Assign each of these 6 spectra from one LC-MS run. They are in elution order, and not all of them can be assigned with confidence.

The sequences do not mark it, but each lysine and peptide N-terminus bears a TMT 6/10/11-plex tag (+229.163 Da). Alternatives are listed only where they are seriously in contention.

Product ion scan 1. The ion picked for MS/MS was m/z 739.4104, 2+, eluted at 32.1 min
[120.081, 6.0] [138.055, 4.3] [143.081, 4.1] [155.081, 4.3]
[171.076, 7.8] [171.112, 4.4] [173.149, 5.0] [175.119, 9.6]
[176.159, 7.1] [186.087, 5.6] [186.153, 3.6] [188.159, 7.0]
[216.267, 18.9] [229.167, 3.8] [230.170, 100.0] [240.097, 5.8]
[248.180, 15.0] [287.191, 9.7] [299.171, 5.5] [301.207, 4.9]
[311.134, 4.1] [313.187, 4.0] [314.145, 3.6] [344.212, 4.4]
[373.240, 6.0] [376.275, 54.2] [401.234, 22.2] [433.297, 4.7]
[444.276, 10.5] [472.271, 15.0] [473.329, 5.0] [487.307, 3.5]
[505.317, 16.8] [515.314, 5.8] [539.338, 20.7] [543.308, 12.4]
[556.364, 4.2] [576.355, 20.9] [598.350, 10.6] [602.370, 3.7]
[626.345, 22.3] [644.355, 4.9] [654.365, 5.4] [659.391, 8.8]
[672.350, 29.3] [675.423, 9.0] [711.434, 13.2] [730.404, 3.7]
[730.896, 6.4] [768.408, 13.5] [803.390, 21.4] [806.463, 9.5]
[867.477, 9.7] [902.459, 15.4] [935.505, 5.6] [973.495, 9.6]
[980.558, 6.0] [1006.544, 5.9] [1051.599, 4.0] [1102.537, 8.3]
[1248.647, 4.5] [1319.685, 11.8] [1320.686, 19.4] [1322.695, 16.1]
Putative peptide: no peptide assigned

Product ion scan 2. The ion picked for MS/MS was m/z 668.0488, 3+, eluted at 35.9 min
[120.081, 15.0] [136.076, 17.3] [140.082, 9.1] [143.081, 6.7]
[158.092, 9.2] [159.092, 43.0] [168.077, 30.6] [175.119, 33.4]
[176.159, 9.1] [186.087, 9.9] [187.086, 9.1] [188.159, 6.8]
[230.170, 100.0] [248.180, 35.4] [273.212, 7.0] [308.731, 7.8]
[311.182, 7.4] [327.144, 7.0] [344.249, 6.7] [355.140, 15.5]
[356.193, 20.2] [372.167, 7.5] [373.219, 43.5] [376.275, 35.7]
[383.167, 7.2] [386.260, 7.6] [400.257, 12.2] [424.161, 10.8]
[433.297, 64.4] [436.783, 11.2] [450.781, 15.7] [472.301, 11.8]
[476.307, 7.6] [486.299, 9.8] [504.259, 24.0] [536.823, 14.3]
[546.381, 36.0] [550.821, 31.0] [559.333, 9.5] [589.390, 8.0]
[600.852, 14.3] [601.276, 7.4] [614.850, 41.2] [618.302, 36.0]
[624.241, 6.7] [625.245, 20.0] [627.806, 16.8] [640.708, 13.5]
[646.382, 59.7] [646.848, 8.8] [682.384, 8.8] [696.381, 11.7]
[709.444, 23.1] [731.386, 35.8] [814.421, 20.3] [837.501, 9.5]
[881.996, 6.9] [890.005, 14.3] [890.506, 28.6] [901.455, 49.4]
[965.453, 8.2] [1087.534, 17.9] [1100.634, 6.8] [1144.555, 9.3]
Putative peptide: M(+15.99)KETAEQYLGK via the M+1 peak
Posterior probability: 99%
Competing matches: none
Bond coverage: 5 of 10 | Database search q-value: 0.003 | Residues whose order the peaks leave open: M1-E6
Ions assigned: 230.17 cleaved tag | 433.30 y2 | 646.38 parent-CH4SO(3+) | 546.38 y3 | 376.28 y1 | 709.44 y4 | 136.08 imm(Y) | 837.50 y5 | 646.85 b7(2+) | 1100.63 b6-CH4SO

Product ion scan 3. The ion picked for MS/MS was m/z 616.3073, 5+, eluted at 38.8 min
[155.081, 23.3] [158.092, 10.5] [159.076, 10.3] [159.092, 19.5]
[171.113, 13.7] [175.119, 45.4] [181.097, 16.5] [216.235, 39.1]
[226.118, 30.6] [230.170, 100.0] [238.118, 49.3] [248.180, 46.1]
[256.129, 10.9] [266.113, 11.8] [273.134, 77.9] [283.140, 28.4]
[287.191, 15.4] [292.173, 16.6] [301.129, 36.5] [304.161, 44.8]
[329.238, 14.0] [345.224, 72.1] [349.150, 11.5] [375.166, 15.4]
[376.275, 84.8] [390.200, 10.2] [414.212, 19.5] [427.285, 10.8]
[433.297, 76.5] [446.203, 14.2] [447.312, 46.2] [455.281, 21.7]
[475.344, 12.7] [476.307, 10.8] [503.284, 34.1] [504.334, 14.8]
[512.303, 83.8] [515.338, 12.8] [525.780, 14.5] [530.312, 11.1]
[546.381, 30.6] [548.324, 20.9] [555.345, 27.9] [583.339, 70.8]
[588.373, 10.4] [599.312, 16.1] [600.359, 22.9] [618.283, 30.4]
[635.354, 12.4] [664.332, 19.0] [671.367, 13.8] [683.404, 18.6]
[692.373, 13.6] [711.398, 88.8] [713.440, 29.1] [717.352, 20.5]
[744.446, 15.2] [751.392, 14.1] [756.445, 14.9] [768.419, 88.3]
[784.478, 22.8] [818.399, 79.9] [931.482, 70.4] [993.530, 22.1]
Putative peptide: GPAGAQGPQGPTGLSGPTGEMGQTGSDGK with a sodium ion in place of a proton (+21.982 Da) (unlocalised)
Posterior probability: 40%
Competing matches: something unlisted (60%)
Ions assigned: 230.17 cleaved tag | 711.40 b6 | 768.42 b7 | 376.28 y1 | 512.30 b4 | 433.30 y2 | 583.34 b5 | 238.12 int GPT-H2O | 226.12 int PAG | 283.14 int QGP | 555.35 a5 | 993.53 b9 | 455.28 b3 | 548.32 y3 | 683.40 a6 | 287.19 b1 | 751.39 b7-NH3 | 692.37 y5 | 635.35 y4 | 530.31 y3-H2O | 256.13 int GPT | 427.29 a3

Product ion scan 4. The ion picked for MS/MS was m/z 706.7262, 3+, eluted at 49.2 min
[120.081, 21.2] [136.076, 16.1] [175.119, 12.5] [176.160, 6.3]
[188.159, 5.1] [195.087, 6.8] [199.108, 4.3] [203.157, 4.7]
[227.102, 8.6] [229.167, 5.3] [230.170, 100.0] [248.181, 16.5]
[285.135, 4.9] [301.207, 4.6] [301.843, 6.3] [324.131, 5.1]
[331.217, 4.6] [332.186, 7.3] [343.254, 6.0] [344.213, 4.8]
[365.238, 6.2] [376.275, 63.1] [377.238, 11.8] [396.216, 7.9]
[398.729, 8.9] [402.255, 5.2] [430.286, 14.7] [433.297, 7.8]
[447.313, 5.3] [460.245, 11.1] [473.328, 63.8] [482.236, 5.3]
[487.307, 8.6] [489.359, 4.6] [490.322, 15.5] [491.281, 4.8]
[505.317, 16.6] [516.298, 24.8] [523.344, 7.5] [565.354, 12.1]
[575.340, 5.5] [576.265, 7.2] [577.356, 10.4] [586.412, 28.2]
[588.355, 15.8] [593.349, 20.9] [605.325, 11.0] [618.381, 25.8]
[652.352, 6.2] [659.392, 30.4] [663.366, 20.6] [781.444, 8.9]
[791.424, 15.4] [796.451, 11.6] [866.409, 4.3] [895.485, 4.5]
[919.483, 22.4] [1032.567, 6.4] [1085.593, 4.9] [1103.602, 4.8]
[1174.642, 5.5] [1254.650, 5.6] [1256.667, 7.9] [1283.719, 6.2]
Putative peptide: TAGGFQQIAAFHGEPK via the M+1 peak
Posterior probability: 99%
Competing matches: none
Bond coverage: 13 of 15 | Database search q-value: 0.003 | Residues whose order the peaks leave open: G13-E14
Ions assigned: 230.17 cleaved tag | 473.33 y2 | 376.28 y1 | 659.39 y4 | 516.30 b4 | 919.48 b7 | 120.08 imm(F) | 663.37 b5 | 791.42 b6 | 796.45 y5 | 398.73 y5(2+) | 1032.57 b8 | 1174.64 b10 | 402.26 b2 | 324.13 int HGE | 1085.59 y8 | 1103.60 b9 | 331.22 b1

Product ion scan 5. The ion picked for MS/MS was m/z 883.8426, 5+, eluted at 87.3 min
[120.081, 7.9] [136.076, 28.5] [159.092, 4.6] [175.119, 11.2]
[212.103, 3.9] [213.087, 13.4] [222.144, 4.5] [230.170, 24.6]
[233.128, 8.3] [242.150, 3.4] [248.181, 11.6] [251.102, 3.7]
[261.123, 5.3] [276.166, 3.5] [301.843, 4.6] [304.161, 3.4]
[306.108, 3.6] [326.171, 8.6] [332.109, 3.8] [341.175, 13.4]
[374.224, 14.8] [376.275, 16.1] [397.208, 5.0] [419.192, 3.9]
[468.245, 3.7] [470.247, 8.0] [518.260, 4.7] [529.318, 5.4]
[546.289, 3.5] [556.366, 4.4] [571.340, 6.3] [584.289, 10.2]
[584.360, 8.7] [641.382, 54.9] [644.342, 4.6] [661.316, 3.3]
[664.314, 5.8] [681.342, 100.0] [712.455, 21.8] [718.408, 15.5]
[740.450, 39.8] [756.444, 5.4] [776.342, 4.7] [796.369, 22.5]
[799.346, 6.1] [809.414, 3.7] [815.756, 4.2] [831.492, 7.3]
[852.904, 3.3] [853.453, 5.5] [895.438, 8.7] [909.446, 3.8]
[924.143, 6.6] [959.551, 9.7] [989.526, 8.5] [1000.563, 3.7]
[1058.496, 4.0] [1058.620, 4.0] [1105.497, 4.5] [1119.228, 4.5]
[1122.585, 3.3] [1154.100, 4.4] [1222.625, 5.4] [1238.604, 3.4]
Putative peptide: GSPIGVPYWDWTQPMAHLPGLADNETYQDPISGESK
Posterior probability: 60%
Competing matches: something unlisted (40%)
Ions assigned: 641.38 b5 | 740.45 b6 | 136.08 imm(Y) | 230.17 cleaved tag | 712.46 a6 | 376.28 y1 | 374.22 b2 | 584.36 b4 | 326.17 int DPI | 159.09 imm(W) | 556.37 a4 | 1000.56 b8 | 242.15 int GLA

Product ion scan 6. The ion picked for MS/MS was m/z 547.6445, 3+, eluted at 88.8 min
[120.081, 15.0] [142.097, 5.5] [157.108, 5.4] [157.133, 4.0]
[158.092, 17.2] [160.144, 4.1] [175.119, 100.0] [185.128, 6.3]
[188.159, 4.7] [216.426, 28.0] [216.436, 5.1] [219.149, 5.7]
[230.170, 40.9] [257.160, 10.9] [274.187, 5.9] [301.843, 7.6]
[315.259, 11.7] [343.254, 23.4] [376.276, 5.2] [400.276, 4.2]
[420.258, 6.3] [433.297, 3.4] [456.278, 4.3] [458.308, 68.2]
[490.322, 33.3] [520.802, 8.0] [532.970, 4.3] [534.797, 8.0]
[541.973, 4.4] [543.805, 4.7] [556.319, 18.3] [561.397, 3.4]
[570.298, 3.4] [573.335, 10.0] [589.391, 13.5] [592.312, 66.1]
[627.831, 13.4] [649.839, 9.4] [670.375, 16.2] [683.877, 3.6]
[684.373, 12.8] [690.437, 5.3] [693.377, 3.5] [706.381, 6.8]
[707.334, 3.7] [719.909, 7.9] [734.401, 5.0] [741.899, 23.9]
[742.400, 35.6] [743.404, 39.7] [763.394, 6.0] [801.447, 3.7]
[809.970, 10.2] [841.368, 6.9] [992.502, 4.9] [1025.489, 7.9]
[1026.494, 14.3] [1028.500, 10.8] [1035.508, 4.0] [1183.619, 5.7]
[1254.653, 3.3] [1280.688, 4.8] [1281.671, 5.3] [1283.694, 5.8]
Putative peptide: LFVTQVEDALVR, carrying a sodium ion in place of a proton (+21.982 Da) at an undetermined site
Posterior probability: 90%
Competing matches: none
Ions assigned: 175.12 y1 | 458.31 y4 | 230.17 cleaved tag | 490.32 b2 | 343.25 b1 | 158.09 y1-NH3 | 120.08 imm(F) | 589.39 b3 | 315.26 a1 | 257.16 y2-NH3 | 573.34 y5 | 649.84 y11(2+) | 185.13 int AL | 274.19 y2 | 1183.62 b8 | 157.11 y1-H2O | 690.44 b4 | 541.97 parent-NH3(3+) | 1035.51 y9-NH3 | 157.13 int AL-CO | 707.33 y6-NH3 | 561.40 a3 | 1254.65 b9

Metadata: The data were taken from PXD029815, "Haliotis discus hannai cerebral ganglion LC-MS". Biological source: Haliotis discus hannai. Sample details: run type: fraction series; material: cerebral ganglion; time of day: 00:00 (group D) and 12:00 (group L) mixed in TMT set. Proteolysis was carried out with trypsin. Run on LTQ FT, fragmented with HCD.